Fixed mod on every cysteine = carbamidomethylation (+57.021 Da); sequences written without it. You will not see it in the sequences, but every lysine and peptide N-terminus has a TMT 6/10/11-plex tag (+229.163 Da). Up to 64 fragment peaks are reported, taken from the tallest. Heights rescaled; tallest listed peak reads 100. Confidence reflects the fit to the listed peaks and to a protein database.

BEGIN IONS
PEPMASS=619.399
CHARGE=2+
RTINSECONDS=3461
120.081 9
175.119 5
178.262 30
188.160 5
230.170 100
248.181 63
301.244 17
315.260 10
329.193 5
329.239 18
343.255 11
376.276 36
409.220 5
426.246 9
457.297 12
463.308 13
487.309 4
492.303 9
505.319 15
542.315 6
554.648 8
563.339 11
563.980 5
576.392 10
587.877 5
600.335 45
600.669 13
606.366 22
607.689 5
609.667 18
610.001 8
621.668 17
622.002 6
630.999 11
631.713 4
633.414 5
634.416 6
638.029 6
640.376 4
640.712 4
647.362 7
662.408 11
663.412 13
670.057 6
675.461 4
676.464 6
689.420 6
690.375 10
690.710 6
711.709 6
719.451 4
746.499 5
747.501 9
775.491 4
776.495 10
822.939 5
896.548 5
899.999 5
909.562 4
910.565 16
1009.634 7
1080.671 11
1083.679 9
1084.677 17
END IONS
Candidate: VYAVLSK
Certainty: 95%
Chemical formula: C53[13C]8H102N10[15N]2O14; Backbone bonds with an ion: 6 of 6; Precursor neutral mass: 1236.783 Da; Order taken from the database: none
What each peak is:
230.170: whole tag
301.244: a1
329.239: b1
376.276: y1
463.308: y2
492.303: b2
563.339: b3
576.392: y3
634.416: a4
662.408: b4
675.461: y4
746.499: y5
747.501: a5
775.491: b5
909.562: y6

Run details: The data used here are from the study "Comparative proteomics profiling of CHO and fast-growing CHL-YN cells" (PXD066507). The sample analysed here came from Cricetulus griseus. RIPA lysis, DTT/iodoacetamide, SP3 cleanup, on-bead trypsin digestion, TMT10plex labelling, pooling, basic reversed-phase fractionation into 24 fractions; nanoLC C18 90 min gradient, Orbitrap Fusion Lumos, data-dependent top-15 HCD MS2. Sample details: tmt channels: CHO-K1-IgG cells, CHL-YN-IgG cells, lung tissue (triplicates); fraction: 23. Protein cleavage by trypsin. Fragment spectra were generated by HCD and measured on Orbitrap Fusion Lumos.